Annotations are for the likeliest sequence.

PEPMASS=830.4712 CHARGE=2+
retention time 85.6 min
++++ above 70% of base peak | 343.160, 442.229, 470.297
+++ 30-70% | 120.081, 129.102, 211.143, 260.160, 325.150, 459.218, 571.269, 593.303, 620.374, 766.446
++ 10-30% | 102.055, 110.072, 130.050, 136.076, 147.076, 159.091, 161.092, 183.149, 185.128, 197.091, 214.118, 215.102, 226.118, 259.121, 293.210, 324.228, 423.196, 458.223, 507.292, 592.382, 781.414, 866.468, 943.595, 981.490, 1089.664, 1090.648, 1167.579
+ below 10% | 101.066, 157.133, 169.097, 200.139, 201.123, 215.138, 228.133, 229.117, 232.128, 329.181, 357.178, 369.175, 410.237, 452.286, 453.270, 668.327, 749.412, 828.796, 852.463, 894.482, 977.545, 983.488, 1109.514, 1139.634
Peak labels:
  147.076 y1+ +Q
  260.160 y2+ +L
  470.297 y4+ +PL
  766.446 y8+
  1089.664 y11+ +PLL
  215.102 b2+ +[Acetyl]-AT
  343.160 b3+ +Q
  442.229 b4+ +V
  571.269 b5+ +E
  668.327 b6+ +P
  781.414 b7+ +L
  130.050 y1-NH3+
  452.286 y4-H2O+
  453.270 y4-NH3+
  749.412 y8-NH3+
  197.091 b2-H2O+
  325.150 b3-H2O+
  169.097 int PA
  183.149 int PL-CO
  200.139 int QV-CO
  201.123 int VE-CO
  211.143 int PL
  226.118 int PAG
  228.133 int QV
  229.117 int VE
  324.228 int PLL
  329.181 int TQV
  357.178 int QVE
  458.223 int TQVE
  507.292 int PAGAPL
  102.055 imm. E
Rank 1: [Acetyl]-ATQVEPLLPAGAPLLQ
Estimated probability: 99%
Alternative assignments: none found
Modifications: acetylation on the N-terminus | Precursor error: +2.1 ppm | Share of listed intensity explained: 59% | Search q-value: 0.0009 | Organism: Mus musculus | Measured neutral mass: 1658.928 Da | Residues whose order the peaks leave open: A1-T2, P9-A12, P13-L14

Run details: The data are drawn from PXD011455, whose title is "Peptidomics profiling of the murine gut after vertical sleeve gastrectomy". organism=Mus musculus. The workflow contained no protease digestion step. Instrument for these spectra: Q Exactive.